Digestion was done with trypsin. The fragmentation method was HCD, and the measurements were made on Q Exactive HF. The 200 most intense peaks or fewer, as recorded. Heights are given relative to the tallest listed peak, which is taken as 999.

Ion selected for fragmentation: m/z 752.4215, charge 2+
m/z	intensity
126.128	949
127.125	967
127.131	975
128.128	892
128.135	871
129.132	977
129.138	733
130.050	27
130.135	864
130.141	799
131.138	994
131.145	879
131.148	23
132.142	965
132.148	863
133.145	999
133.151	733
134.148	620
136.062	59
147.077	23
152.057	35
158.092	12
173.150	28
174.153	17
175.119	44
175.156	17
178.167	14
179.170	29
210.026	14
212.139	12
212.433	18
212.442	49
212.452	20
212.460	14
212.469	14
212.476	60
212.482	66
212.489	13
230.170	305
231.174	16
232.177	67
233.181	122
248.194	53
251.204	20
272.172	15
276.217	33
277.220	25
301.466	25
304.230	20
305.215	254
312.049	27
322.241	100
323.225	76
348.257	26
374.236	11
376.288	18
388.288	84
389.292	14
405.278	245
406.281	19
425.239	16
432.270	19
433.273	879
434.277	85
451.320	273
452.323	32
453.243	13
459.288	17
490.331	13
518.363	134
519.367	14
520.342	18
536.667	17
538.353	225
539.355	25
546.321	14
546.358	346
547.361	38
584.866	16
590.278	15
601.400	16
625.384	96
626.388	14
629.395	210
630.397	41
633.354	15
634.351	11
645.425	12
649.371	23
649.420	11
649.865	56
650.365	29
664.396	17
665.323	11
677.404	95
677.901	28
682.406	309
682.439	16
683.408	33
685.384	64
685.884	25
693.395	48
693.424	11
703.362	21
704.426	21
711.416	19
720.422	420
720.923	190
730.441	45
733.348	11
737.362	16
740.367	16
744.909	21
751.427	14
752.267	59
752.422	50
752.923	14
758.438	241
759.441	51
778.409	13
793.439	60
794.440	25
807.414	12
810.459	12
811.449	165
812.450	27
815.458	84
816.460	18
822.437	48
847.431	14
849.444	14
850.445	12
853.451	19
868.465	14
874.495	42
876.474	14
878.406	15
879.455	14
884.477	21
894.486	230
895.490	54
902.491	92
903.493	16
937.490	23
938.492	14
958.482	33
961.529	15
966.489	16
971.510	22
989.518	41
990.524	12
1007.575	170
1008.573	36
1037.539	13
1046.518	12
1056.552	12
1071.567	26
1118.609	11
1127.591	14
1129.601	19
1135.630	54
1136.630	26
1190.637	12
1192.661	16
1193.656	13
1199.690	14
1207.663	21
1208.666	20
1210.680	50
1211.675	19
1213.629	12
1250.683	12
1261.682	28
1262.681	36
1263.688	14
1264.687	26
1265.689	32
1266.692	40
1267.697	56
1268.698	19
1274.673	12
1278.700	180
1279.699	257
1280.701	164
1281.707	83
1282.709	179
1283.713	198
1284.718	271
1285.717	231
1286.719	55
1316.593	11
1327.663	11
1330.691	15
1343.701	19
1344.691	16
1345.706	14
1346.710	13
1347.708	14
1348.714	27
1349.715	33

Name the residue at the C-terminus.
Residue: lysine (K).

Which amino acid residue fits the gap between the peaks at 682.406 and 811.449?
Delta = 129.043; match: glutamate (E) (residue mass 129.043).

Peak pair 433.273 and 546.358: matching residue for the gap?
The difference is 113.085, which corresponds to leucine or isoleucine (L/I), residue mass 113.084.

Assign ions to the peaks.
451.320 y1+ +K(+304.21), 538.353 y2+ +S, 625.384 y3+ +S, 682.406 y4+ +G, 811.449 y5+ +E, 958.482 y6+ +M(+15.99), 1071.567 y7+ +L, 433.273 b1+ +(+304.21)-Q, 546.358 b2+ +L, 693.395 b3+ +M(+15.99), 822.437 b4+ +E, 879.455 b5+ +G, 966.489 b6+ +S, 520.342 y2-H2O+, 664.396 y4-H2O+, 793.439 y5-H2O+, 894.486 y6-CH4SO+, 1007.575 y7-CH4SO+, 629.395 b3-CH4SO+, 758.438 b4-CH4SO+, 815.458 b5-CH4SO+, 902.491 b6-CH4SO+, 989.518 b7-CH4SO+, 405.278 a1+, 518.363 a2+, 794.440 a4+, 938.492 a6+, 720.422 precursor-CH4SO++, 752.422 precursor++, 305.215 cleaved tag, 126.128 reporter ion, 127.125 reporter ion, 127.131 reporter ion, 128.128 reporter ion, 128.135 reporter ion, 129.132 reporter ion, 129.138 reporter ion, 130.135 reporter ion, 130.141 reporter ion, 131.138 reporter ion, 131.145 reporter ion, 131.148 reporter ion, 132.142 reporter ion, 132.148 reporter ion, 133.145 reporter ion, 133.151 reporter ion, 134.148 reporter ion, 406.281 a1+ M+1, 434.277 b1+ M+1, 452.323 y1+ M+1, 519.367 a2+ M+1, 539.355 y2+ M+1, 547.361 b2+ M+1, 626.388 y3+ M+1, 630.397 b3-CH4SO+ M+1, 683.408 y4+ M+1, 720.923 precursor-CH4SO++ M+1, 752.923 precursor++ M+1, 759.441 b4-CH4SO+ M+1, 812.450 y5+ M+1, 816.460 b5-CH4SO+ M+1, 895.490 y6-CH4SO+ M+1, 903.493 b6-CH4SO+ M+1, 990.524 b7-CH4SO+ M+1, 1008.573 y7-CH4SO+ M+1

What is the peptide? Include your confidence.
(+304.21)-QLM(+15.99)EGSSK(+304.21)
Probability correct: 99%

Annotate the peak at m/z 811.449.
The peak at m/z 811.449 comes from y5+, that is, the last 5 residues (EGSSK), charge 1+.

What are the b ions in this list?
b1, b2, b3, b4, b5 and b6.

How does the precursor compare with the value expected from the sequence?
Calculated m/z: 752.4203; error: +1.6 ppm.

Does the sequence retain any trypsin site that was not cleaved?
Count: 0.